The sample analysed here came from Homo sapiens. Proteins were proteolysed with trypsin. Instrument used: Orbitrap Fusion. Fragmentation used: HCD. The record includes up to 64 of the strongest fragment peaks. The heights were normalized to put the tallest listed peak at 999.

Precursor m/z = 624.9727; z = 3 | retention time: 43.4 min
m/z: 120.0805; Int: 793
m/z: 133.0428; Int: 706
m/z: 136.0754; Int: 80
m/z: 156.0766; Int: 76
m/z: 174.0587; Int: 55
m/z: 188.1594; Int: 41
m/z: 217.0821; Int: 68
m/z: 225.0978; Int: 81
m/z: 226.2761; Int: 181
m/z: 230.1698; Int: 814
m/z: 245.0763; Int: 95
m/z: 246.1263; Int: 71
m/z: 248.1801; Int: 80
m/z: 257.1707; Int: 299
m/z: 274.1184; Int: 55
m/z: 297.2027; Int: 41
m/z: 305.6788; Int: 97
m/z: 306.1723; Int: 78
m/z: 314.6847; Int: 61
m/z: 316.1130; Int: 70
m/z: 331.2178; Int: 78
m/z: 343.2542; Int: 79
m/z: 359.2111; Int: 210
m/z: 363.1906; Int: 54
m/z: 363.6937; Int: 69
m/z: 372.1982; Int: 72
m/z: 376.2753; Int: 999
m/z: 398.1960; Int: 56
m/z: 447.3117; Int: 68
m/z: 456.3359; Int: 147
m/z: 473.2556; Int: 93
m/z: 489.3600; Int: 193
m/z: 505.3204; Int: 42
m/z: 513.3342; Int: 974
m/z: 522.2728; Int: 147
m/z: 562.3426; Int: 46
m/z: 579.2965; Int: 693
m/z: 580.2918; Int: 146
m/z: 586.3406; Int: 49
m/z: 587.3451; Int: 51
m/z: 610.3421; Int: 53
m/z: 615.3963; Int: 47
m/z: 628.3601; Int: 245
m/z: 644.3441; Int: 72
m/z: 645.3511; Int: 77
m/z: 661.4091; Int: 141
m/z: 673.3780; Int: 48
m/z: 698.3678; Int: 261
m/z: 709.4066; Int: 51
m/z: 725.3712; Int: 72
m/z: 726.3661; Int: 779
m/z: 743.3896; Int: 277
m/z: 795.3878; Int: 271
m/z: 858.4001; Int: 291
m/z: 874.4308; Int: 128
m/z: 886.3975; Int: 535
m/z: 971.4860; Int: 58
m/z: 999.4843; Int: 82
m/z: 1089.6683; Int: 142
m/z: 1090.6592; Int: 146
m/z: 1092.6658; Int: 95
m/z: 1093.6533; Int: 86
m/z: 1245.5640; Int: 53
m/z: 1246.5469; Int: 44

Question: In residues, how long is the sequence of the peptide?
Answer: A total of 11 residues.

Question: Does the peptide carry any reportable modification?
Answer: Yep: a TMT 6/10/11-plex tag on the N-terminus, carbamidomethylation on C5, deamidation on N9 and a TMT 6/10/11-plex tag on K11.

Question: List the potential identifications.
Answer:
1. (tmt)-EYGFC(cam)IMDN(deam)HK(tmt) - firm, 99%

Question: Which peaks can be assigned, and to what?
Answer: imm F (120.0805); imm C(cam) (133.0428); imm Y (136.0754); intact tag (230.1698); y2 2+ (257.1707); y3-NH3 2+ (306.1723); y3 2+ (314.6847); a1 (331.2178); b1 (359.2111); y4-H2O 2+ (363.1906); y4 2+ (372.1982); y1 (376.2753); y2 (513.3342); b2 (522.2728); b3 (579.2965); y3 (628.3601); a4 (698.3678); y4-H2O (725.3712); b4 (726.3661); y4 (743.3896); a5 (858.4001); y5 (874.4308); b5 (886.3975); a6 (971.4860); b6 (999.4843)